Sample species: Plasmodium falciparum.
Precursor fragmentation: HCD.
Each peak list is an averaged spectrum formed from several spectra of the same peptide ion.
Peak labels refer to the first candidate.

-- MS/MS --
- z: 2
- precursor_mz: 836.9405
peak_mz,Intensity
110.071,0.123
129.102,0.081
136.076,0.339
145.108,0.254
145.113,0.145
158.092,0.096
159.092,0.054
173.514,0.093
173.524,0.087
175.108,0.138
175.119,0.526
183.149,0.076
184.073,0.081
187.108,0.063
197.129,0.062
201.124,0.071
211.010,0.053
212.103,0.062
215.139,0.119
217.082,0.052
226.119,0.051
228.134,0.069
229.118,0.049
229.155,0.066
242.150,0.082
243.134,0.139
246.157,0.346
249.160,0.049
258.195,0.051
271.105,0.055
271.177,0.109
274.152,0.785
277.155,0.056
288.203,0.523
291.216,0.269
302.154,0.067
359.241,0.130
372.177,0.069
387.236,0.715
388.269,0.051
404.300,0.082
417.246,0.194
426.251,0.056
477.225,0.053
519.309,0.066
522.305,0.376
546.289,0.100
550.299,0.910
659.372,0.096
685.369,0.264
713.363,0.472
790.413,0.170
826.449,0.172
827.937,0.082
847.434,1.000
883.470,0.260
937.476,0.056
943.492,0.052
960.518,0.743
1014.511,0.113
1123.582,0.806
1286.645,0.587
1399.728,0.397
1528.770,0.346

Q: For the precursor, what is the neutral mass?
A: Computed: 1671.866 Da. Method: (m/z − 1.00728) × 2.

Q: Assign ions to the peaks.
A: 175.119 y1 +R; 288.203 y2 +L; 417.246 y3 +E; 546.289 y4 +E; 659.372 y5 +I; 790.413 y6 +M; 847.434 y7 +G; 960.518 y8 +L; 1123.582 y9 +Y; 1286.645 y10 +Y; 1399.728 y11 +L; 274.152 b1 +[+144.1021]-E; 387.236 b2 +L; 550.299 b3 +Y; 713.363 b4 +Y; 826.449 b5 +L; 883.470 b6 +G; 1014.511 b7 +M; 158.092 y1-NH3; 271.177 y2-NH3; 943.492 y8-NH3; 246.157 a1; 359.241 a2; 522.305 a3; 685.369 a4; 827.937 parent-H2O²⁺; 215.139 IE-CO internal; 243.134 IE internal; 249.160 LY-CO internal; 277.155 LY internal; 302.154 LGM internal; 372.177 IEE internal; 136.076 immonium Y; 145.108 intact tag

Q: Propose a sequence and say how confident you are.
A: [+144.1021]-ELYYLGMIEELR 99%

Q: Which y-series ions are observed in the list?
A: y1, y2, y3, y4, y5, y6, y7, y8, y9, y10 and y11.